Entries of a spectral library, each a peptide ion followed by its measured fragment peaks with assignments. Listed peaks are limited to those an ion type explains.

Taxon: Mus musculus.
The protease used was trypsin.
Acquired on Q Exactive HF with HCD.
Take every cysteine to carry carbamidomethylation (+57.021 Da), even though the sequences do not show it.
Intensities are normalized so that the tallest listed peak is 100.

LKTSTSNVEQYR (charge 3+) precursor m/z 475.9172
add_peak(112.087, 7) Imm-R-NH3
add_peak(136.076, 25) Imm-Y
add_peak(158.093, 26) y1-NH3
add_peak(161.092, 5) int(TS-CO)
add_peak(171.077, 8) int(TS-H2O)
add_peak(175.119, 80) y1
add_peak(189.087, 11) int(TS)
add_peak(242.186, 16) b2
add_peak(321.156, 17) y2-NH3
add_peak(338.183, 27) y2
add_peak(448.232, 10) y3-H2O
add_peak(449.215, 17) y3-NH3
add_peak(466.242, 68) y3
add_peak(577.274, 30) y4-H2O
add_peak(595.285, 100) y4
add_peak(694.354, 26) y5
add_peak(714.378, 6) b7-H2O
add_peak(732.391, 17) b7
add_peak(808.397, 9) y6
How sure: 0.98

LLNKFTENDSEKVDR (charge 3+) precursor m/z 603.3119
add_peak(120.081, 33) Imm-F
add_peak(158.093, 16) y1-NH3
add_peak(175.119, 100) y1
add_peak(199.181, 54) a2
add_peak(227.176, 16) b2
add_peak(290.146, 15) y2
add_peak(389.215, 22) y3
add_peak(517.311, 18) y4
add_peak(733.384, 26) y6
add_peak(962.451, 25) y8
add_peak(1091.498, 11) y9
add_peak(1192.544, 18) y10
add_peak(1193.549, 18) y10 isotope
How sure: 0.99